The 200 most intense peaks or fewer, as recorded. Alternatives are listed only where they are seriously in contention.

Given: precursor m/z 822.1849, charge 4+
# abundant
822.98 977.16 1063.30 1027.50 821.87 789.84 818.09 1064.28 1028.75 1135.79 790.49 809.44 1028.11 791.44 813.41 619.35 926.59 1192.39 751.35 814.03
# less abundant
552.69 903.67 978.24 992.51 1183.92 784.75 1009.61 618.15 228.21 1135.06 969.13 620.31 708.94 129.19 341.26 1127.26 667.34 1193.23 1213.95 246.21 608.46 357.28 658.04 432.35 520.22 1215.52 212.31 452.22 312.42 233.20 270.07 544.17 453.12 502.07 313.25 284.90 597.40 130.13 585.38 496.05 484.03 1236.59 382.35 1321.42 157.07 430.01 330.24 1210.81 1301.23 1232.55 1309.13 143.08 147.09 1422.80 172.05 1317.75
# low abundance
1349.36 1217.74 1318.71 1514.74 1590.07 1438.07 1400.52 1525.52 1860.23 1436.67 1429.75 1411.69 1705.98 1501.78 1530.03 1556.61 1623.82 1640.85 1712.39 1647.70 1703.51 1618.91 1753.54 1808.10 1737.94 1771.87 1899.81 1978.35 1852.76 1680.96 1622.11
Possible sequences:
1. RTVYVGNLNSQTTTADQLLEFFKQVGEVK (prob. 0.99)
Elemental formula: C146H233N39O47
Error: +1.9 ppm
Explained intensity: 33%
Cleavages seen: 16 of 28
Protein's organism: Mus musculus
Stretches of unproven order: R1-T2, G6-N7, T14-Q17, E20-V25, G26-E27
Fragment matches:
977.16 → y17++
1027.50 → y18++
818.09 → p-H2O++++
790.49 → b7
619.35 → b5
926.59 → y16++
1192.39 → y21++
552.69 → b10++
903.67 → b8
618.15 → y16+++
228.21 → y2-H2O
1135.06 → y20++
129.19 → a1 or y1-H2O
667.34 → b12++
246.21 → y2
357.28 → b3
432.35 → y4
520.22 → b4
1215.52 → b11-NH3
452.22 → b8++
1210.81 → y10
1232.55 → b11
147.09 → y1
1514.74 → y27++
1436.67 → y12

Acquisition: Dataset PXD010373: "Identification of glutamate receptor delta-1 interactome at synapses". The sample analysed here came from Mus musculus. Experimental condition: strain: Swiss; material: brain synaptic membrane fraction; time: postnatal day 15; extract: immunoprecipitation, on-bead tryptic digest. Peptides were generated by digestion with trypsin. Spectra were acquired by HCD fragmentation; the instrument was Orbitrap Fusion Lumos. The fragment scans are low resolution (about ±0.5 m/z).